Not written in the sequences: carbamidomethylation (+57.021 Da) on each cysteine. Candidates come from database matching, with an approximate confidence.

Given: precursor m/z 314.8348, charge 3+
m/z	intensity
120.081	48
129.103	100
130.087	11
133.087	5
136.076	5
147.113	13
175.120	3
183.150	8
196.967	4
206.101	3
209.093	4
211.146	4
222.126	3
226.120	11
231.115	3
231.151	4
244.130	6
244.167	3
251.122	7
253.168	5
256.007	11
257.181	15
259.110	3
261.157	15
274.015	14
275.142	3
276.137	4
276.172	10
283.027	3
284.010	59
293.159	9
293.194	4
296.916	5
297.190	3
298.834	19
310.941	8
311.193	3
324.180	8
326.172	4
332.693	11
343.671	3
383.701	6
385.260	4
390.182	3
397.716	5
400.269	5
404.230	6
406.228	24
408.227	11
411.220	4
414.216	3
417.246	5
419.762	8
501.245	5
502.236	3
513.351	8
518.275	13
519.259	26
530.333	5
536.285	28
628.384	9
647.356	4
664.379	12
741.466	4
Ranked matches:
* MFKQFNK: high
PTMs: none
Formula: C44H67N11O10S
Precursor error: +3.5 ppm
Source protein: Transcription intermediary factor 1-beta (TRIM28, Q13263)
Taxon: Homo sapiens
Observed mass: 941.483 Da
Stretches of unproven order: none
Assignments: Imm-F 120.081; y1-H2O 129.103; y1-NH3 130.087; y1 147.113; y2-NH3 244.130; a2 251.122; y2 261.157; y5-NH3(2+) 324.180; y5(2+) 332.693; b3-NH3 390.182; y6-NH3(2+) 397.716; internal FKQ 404.230; y6(2+) 406.228; y3 408.227; y4-H2O 518.275; y4-NH3 519.259; y4 536.285; y5-NH3 647.356; y5 664.379

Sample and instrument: The specimen is from Homo sapiens. The peptides result from digestion with trypsin. Ion dissociation was performed by HCD.